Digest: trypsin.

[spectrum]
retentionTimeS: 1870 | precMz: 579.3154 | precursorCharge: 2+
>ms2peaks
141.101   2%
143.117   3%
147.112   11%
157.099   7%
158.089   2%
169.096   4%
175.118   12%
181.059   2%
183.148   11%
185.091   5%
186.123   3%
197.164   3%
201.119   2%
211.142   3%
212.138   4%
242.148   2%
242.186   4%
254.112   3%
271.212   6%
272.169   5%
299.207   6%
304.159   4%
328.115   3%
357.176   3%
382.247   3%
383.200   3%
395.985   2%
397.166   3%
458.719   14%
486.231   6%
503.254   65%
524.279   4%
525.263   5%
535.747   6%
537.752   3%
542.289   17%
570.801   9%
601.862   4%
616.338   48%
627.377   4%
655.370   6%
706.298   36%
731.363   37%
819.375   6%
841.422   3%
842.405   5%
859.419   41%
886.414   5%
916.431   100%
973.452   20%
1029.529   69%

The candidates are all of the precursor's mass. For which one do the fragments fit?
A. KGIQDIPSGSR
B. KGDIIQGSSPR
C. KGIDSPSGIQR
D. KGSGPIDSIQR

Answer: A
Totals of matched b and y ions: 10 for A, 6 for B, 5 for C and 3 for D.

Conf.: near certain
Peak labels: 1029.529 y10, 503.254 y5, 616.338 y6, 859.419 y8, 731.363 y7, 542.289 b5, 175.118 y1, 183.148 internal IP-CO, 570.801 prec-NH3^2+, 655.370 b6, 486.231 y5-NH3, 299.207 b3, 271.212 a3, 185.091 internal PS, 525.263 b5-NH3, 524.279 b5-H2O, 627.377 a6, 169.096 b2-NH3, 211.142 internal IP, 186.123 b2, 357.176 y7-H2O^2+, 242.148 internal IQ, 158.089 y1-NH3